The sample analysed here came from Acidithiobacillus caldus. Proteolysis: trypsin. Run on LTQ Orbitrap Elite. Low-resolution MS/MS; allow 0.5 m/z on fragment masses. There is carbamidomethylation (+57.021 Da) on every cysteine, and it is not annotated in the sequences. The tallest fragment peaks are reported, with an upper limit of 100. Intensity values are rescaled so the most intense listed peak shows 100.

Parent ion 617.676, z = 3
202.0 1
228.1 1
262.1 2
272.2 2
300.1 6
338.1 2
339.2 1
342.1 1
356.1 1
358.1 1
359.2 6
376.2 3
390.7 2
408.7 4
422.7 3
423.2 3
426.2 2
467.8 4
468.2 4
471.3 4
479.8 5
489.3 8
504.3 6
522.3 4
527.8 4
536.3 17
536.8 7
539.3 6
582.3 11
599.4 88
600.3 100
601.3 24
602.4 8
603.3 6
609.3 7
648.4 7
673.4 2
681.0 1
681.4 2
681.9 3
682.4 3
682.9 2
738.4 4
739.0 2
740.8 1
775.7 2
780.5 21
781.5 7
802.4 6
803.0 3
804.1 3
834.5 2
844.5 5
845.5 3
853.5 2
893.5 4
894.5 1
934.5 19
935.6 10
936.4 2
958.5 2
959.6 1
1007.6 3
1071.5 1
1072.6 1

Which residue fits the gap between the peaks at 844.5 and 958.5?
It works out to 114.0, which fits asparagine (N) (residue mass 114.0).

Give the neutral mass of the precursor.
1850.006 Da = 3 × (m/z − 1.00728).

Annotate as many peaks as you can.
359.2 y3-NH3 | 376.2 y3 | 422.7 b7++ | 479.8 b8++ | 489.3 y4 | 504.3 y8++ | 536.3 b9++ | 599.4 y5-H2O | 600.3 y5-NH3 | 601.3 y5-NH3 isotope | 648.4 b5 | 681.9 b11++ | 738.4 b12++ | 780.5 y6 | 781.5 y6 isotope | 802.4 b13++ | 844.5 b7 | 845.5 b7 isotope | 893.5 y7 | 894.5 y7 isotope | 958.5 b8 | 959.6 b8 isotope | 1007.6 y8

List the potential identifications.
SYRQLPVNLYQIQTK, almost certain

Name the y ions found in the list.
y3, y4, y6, y7 and y8.